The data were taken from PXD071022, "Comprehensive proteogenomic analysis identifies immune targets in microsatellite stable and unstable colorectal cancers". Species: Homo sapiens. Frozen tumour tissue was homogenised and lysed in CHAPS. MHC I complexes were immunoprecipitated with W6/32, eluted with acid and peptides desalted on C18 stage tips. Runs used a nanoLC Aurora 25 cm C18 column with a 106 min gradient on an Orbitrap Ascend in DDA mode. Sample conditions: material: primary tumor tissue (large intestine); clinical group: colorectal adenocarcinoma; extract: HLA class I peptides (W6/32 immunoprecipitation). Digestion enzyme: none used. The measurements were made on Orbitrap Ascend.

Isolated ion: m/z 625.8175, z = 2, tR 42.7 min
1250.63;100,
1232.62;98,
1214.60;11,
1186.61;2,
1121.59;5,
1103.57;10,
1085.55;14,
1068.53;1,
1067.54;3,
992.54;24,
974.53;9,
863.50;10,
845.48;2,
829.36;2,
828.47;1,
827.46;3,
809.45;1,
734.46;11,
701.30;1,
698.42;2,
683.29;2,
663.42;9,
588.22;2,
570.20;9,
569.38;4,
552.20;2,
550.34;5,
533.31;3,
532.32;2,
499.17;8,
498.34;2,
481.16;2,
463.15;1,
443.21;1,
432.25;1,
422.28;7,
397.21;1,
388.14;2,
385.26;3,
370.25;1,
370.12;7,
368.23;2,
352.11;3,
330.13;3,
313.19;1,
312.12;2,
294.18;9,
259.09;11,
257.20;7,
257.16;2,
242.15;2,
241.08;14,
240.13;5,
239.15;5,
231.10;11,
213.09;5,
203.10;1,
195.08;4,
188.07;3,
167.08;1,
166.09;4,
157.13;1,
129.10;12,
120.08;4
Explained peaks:
1250.63 parent
992.54 y8
241.08 b2-H2O
1085.55 b9
231.10 a2
734.46 y6
259.09 b2
863.50 y7
1103.57 y9-H2O
294.18 y2
570.20 b5-H2O
663.42 y5
974.53 y8-H2O
499.17 b4-H2O
370.12 b3-H2O
422.28 y3
257.20 internal-KK
1121.59 y9
550.34 y4
120.08 imm(F)
166.09 y1
330.13 internal-EEA
1067.54 b9-H2O
533.31 y4-NH3
385.26 internal-QKK
242.15 internal-LQ
683.29 b6-H2O
498.34 internal-LQKK
532.32 y4-H2O
312.12 internal-EEA-H2O
388.14 b3
845.48 y7-H2O
257.16 internal-QK
588.22 b5
829.36 b7
313.19 internal-ALQ
701.30 b6
370.25 internal-LQK
432.25 y7^2
443.21 internal-EEAL
Candidates:
1. EEEEALQKKF (very high)
Formula: C55H87N13O20 | Calculated monoisotopic mass: 1249.6190 Da | Error: +1.1 ppm | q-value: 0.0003 | Source protein: Negative elongation factor E (NELFE, P18615) | Neutral mass: 1249.620 Da | Order not shown by the fragments: none